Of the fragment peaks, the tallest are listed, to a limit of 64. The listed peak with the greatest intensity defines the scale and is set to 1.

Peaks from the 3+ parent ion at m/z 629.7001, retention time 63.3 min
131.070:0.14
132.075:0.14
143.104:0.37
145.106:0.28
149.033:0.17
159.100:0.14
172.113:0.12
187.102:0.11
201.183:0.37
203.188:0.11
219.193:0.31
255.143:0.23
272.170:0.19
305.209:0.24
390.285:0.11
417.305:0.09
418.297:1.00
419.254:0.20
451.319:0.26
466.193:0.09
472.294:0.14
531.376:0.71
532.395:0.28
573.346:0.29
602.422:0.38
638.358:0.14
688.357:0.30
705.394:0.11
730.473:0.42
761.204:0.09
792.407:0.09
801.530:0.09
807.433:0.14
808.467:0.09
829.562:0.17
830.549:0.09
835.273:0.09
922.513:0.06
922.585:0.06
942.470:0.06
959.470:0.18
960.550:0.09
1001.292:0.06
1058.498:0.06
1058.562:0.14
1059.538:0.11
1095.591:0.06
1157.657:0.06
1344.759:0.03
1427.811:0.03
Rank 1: (itraq8)-ILAQVVGDVDTSLPR (very high, 99%)
Mods: an iTRAQ 8-plex tag on the N-terminus | Elemental formula: C76[13C]7H143N22[15N]O26 | From protein: 116 kDa U5 small nuclear ribonucleoprotein component (EFTUD2, Q15029) | Position in protein: 380-394 | Residues whose order the peaks leave open: G7-V9, S12-L13, P14-R15
Explained peaks:
131.070:0.14 "none"
132.075:0.14 "none"
143.104:0.37 "none"
145.106:0.28 "none"
149.033:0.17 "none"
159.100:0.14 "none"
172.113:0.12 "none"
187.102:0.11 "none"
201.183:0.37 "none"
203.188:0.11 "none"
219.193:0.31 "none"
255.143:0.23 "y2-NH3"
272.170:0.19 "y2"
305.209:0.24 "whole tag"
390.285:0.11 "none"
417.305:0.09 "none"
418.297:1.00 "b1"
419.254:0.20 "none"
451.319:0.26 "none"
466.193:0.09 "none"
472.294:0.14 "y4"
531.376:0.71 "b2"
532.395:0.28 "none"
573.346:0.29 "y5"
602.422:0.38 "b3"
638.358:0.14 "none"
688.357:0.30 "y6"
705.394:0.11 "none"
730.473:0.42 "b4"
761.204:0.09 "none"
792.407:0.09 "none"
801.530:0.09 "none"
807.433:0.14 "none"
808.467:0.09 "none"
829.562:0.17 "none"
830.549:0.09 "none"
835.273:0.09 "none"
922.513:0.06 "none"
922.585:0.06 "none"
942.470:0.06 "y9-NH3"
959.470:0.18 "y9"
960.550:0.09 "none"
1001.292:0.06 "none"
1058.498:0.06 "none"
1058.562:0.14 "y10"
1059.538:0.11 "none"
1095.591:0.06 "none"
1157.657:0.06 "none"
1344.759:0.03 "none"
1427.811:0.03 "none"

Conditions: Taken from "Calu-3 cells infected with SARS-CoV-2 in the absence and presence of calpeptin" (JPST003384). The sample was obtained from Homo sapiens. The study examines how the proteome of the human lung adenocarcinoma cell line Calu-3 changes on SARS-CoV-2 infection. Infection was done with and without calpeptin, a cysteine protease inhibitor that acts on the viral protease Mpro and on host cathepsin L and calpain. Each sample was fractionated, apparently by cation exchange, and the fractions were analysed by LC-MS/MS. Recorded for this sample: strain: Calu-3; material: cells. Proteins were cut into peptides with trypsin. Mass spectrometer: TripleTOF 5600.